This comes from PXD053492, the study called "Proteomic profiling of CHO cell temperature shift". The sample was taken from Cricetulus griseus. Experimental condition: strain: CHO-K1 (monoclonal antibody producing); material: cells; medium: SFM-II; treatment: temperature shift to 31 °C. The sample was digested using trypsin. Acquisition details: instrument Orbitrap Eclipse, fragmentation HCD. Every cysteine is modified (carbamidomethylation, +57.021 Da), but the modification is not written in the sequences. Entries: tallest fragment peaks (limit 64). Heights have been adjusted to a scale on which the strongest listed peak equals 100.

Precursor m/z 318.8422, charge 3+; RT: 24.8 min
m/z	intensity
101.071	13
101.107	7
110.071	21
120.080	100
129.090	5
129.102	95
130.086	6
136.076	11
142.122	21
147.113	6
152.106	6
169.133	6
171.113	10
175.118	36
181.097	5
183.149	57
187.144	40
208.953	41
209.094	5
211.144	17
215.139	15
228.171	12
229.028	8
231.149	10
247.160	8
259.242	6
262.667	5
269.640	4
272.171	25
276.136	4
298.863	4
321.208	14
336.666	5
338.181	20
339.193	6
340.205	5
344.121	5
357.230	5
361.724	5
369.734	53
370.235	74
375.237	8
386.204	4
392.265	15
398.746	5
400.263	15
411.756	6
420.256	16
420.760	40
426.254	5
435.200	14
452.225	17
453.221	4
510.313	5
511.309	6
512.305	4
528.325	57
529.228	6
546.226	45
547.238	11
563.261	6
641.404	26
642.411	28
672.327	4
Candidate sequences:
- KVFQNYR (prob. 98%)
PTMs: none | Formula: C44H67N13O11 | Calculated mass: 953.5083 Da | Mass error: -3.7 ppm | Intensity explained: 23% | Bonds covered: 5 of 6 | Observed mass: 953.505 Da
Peak labels: 101.071 [Q immonium], 101.107 [a1], 120.080 [F immonium], 136.076 [Y immonium], 175.118 [y1], 211.144 [b2-17], 228.171 [b2], 338.181 [y2], 357.230 [b3-18], 375.237 [b3], 435.200 [y3-17], 452.225 [y3], 563.261 [y4-17]